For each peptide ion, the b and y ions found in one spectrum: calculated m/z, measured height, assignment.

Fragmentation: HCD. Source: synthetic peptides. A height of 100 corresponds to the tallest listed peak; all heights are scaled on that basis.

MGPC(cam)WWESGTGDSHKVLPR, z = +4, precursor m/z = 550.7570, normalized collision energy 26
mz[189.069]=2 [b2]
mz[272.172]=4 [y2]
mz[286.122]=1 [b3]
mz[370.540]=2 [y10+++]
mz[385.256]=4 [y3]
mz[389.547]=2 [y11+++]
mz[418.558]=7 [y12+++]
mz[418.759]=4 [y7++]
mz[446.153]=10 [b4]
mz[476.272]=1 [y8++]
mz[484.324]=4 [y4]
mz[504.783]=13 [y9++]
mz[523.599]=3 [y14+++]
mz[555.307]=15 [y10++]
mz[583.817]=40 [y11++]
mz[585.625]=2 [y15+++]
mz[612.419]=3 [y5]
mz[627.333]=100 [y12++]
mz[632.232]=13 [b5]
mz[671.320]=2 [y17+++]
mz[691.855]=32 [y13++]
mz[784.894]=2 [y14++]
mz[818.311]=18 [b6]
mz[836.510]=1 [y7]
mz[947.354]=5 [b7]

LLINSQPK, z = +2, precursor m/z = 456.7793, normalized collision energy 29
mz[227.175]=37 [b2]
mz[244.166]=20 [y2]
mz[343.695]=5 [y6++]
mz[372.224]=2 [y3]
mz[400.237]=3 [y7++]
mz[459.256]=9 [y4]
mz[573.299]=40 [y5]
mz[686.383]=100 [y6]
mz[799.467]=19 [y7]

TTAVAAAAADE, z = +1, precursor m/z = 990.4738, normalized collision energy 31
mz[148.060]=11 [y1]
mz[263.087]=35 [y2]
mz[274.140]=49 [b3]
mz[334.124]=11 [y3]
mz[373.208]=45 [b4]
mz[444.245]=61 [b5]
mz[476.199]=16 [y5]
mz[515.282]=92 [b6]
mz[586.320]=100 [b7]
mz[657.357]=59 [b8]

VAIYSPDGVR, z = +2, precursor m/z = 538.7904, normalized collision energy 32
mz[171.113]=33 [b2]
mz[175.119]=4 [y1]
mz[272.148]=4 [y5++]
mz[284.197]=14 [b3]
mz[315.664]=2 [y6++]
mz[331.209]=30 [y3]
mz[446.236]=3 [y4]
mz[543.289]=36 [y5]
mz[630.321]=67 [y6]
mz[793.384]=100 [y7]
mz[906.468]=36 [y8]
mz[977.505]=15 [y9]

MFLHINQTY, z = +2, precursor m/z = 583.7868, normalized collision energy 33
mz[182.081]=100 [y1]
mz[279.116]=28 [b2]
mz[283.129]=42 [y2]
mz[378.697]=8 [b6++]
mz[392.200]=6 [b3]
mz[442.726]=7 [b7++]
mz[493.250]=15 [b8++]
mz[529.259]=46 [b4]
mz[642.343]=44 [b5]
mz[756.386]=45 [b6]
mz[884.445]=40 [b7]
mz[985.492]=7 [b8]